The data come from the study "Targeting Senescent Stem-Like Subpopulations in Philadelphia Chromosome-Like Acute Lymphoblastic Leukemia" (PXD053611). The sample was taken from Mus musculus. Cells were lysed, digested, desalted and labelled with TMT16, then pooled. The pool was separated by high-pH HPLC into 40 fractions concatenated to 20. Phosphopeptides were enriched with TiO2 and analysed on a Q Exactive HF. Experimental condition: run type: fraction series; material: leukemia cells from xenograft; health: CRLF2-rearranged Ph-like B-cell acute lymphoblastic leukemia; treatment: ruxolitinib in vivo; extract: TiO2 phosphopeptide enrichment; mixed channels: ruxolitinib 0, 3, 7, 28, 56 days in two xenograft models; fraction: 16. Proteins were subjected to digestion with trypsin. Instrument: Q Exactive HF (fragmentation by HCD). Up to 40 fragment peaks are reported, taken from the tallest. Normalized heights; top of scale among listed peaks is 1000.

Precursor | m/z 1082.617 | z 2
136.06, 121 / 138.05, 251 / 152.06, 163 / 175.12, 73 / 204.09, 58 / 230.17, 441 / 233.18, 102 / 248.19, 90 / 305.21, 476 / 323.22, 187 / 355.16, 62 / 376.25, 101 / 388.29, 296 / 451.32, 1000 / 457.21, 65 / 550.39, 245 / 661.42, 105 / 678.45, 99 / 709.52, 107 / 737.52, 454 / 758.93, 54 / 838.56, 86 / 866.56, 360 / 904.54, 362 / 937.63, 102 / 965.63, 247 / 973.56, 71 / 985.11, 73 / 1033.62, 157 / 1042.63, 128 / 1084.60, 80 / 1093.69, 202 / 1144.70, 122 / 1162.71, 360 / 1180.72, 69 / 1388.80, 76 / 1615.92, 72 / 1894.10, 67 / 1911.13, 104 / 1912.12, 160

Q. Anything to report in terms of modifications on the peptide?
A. Yep: a TMTpro tag on the N-terminus, a TMTpro tag on K1, phosphorylation on S5 and a TMTpro tag on K10.

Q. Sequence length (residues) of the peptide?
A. Its length is 10 residues.

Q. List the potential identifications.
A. [TMTpro]-K[TMTpro]EVQS[Phospho]PEQVK[TMTpro]
ID confidence: confident, 99%

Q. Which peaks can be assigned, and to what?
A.
mz,ion
451.32,y1
550.39,y2
678.45,y3
904.54,y5
737.52,b1
866.56,b2
965.63,b3
1093.69,b4
661.42,y3-NH3
973.56,y6-H3PO4
1162.71,b5-H3PO4
1388.80,b7-H3PO4
758.93,b8-H3PO4²⁺
1615.92,b9-H3PO4
709.52,a1
838.56,a2
937.63,a3
1033.62,prec-H3PO4²⁺
355.16,internal-PEQ
305.21,whole tag

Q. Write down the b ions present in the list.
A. b1, b2, b3 and b4.

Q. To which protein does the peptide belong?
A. Bcl-2-associated transcription factor 1 (Bclaf1, Q8K019), residues 490 to 499.

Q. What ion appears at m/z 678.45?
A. m/z 678.45, ion y3, the last 3 residues (QVK), charge 1+.